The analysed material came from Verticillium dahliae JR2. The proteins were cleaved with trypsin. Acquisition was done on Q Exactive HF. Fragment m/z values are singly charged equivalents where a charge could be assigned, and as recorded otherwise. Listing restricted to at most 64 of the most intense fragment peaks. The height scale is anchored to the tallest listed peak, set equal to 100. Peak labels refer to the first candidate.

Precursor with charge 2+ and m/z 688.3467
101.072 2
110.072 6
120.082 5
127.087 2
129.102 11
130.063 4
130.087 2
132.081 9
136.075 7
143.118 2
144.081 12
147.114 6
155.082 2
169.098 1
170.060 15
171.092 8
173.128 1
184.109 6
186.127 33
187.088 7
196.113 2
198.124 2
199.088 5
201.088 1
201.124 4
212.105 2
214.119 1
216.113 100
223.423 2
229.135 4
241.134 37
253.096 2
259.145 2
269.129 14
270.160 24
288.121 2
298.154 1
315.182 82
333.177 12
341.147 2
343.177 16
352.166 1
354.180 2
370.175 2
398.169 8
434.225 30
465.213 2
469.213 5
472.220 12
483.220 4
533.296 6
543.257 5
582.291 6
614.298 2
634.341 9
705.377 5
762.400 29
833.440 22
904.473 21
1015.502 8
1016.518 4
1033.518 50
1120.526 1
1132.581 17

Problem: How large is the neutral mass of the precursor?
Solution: In daltons, 1374.679, from (m/z − 1.00728) × 2.

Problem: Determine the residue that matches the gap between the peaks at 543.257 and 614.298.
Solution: The distance between the peaks is 71.041, which fits the residue mass of alanine (A), 71.037.

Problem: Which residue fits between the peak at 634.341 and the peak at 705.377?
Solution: The peaks are 71.036 apart, matching alanine (A) with residue mass 71.037.

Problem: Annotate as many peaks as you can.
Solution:
y1 +K 147.114
y3 +GE 333.177
y4 +T 434.225
y5 +V 533.296
y6 +T 634.341
y7 +A 705.377
y8 +G 762.400
y9 +A 833.440
y10 +A 904.473
y11 +E 1033.518
y12 +V 1132.581
b2 +[Carbamidomethyl]-WV 343.177
b3 +E 472.220
b4 +A 543.257
b5 +A 614.298
y1-H2O 129.102
y1-NH3 130.087
y11-H2O 1015.502
a1 216.113
a2 315.182
int TV-CO 173.128
int EA 201.088
int TV 201.124
int TGE 288.121

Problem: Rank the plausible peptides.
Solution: [Carbamidomethyl]-WVEAAGATVTGEK
Confidence in the match: good

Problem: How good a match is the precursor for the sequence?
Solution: The deviation from the calculated m/z of 688.3462 is +0.7 ppm.